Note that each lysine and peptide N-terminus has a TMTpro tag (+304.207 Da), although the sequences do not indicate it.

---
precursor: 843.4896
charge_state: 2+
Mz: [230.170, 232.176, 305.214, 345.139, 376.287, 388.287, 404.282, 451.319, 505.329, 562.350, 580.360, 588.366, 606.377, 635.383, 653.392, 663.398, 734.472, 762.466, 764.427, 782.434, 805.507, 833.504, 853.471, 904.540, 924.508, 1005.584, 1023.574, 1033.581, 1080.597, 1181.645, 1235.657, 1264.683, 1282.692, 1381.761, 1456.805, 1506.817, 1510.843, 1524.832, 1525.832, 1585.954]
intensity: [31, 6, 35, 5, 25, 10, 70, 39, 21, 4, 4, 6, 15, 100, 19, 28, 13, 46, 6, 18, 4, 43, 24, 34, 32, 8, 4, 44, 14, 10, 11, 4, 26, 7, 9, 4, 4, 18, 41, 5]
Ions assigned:
305.214 intact tag
376.287 a1
404.282 b1
451.319 y1
505.329 b2
588.366 b3-18
606.377 b3
635.383 y2-18
653.392 y2
663.398 b4
734.472 a5
762.466 b5
764.427 y3-18
782.434 y3
805.507 a6
833.504 b6
853.471 y4
904.540 b7
924.508 y5
1005.584 a8
1023.574 y6
1033.581 b8
1080.597 y7
1181.645 y8
1235.657 b9
1264.683 y9-18
1282.692 y9
Likeliest peptide: VTTGVAAEW(+15.99)K
Chance of being right: 90%
PTMs: oxidation on W9 | Mass error: +0.1 ppm | Intensity explained: 82% | Bond coverage: 9 of 9 | Protein: NADH-ubiquinone oxidoreductase 75 kDa subunit, mitochondrial (Ndufs1, Q91VD9)

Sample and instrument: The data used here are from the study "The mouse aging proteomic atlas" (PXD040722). Organism: Mus musculus. Sample details: strain: C57BL/6J; genotype: wild type; mixed in run: ages 6, 15, 24 and 30 months. Digest: trypsin. Spectra from Orbitrap Fusion Lumos.